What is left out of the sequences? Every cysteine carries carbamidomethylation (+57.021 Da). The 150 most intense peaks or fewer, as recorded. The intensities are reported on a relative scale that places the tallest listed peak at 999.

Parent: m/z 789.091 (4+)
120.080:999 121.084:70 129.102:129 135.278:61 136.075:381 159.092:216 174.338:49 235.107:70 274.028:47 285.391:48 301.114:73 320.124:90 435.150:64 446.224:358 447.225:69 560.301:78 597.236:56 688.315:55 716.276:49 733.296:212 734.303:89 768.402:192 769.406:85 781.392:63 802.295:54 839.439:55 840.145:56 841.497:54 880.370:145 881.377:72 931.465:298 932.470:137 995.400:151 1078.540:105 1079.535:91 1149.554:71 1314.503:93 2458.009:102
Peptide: YRLTYAYFAGGDAGDAFDGFDFGDDPSDK (90%)
Mods: none
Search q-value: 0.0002
Measured neutral mass: 3152.335 Da
Order not fixed by the main ion series: Y1-A6, G10-F17, D18-F20, G23-D25, P26-K29
Assignments:
mz,ion
120.080,imm. F
136.075,imm. Y
446.224,y4
931.465,b7
733.296,y7
768.402,b6
995.400,y9
880.370,y8
932.470,b7 isotope
129.102,y1-H2O
1078.540,b8
1314.503,y12
1079.535,b8 isotope
320.124,internal-FDG
734.303,y7 isotope
769.406,b6 isotope
301.114,internal-AGGD
881.377,y8 isotope
1149.554,b9
121.084,imm. F isotope
235.107,internal-YA
447.225,y4 isotope
435.150,internal-DGFD
716.276,y7-NH3

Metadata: Material from Homo sapiens was analysed. Experimental condition: material: L-PRF conditioned medium; extract: conditioned medium, 3 kDa ultrafiltration. enzyme=trypsin. The measurements used LTQ Orbitrap Elite as the mass spectrometer and HCD for fragmentation.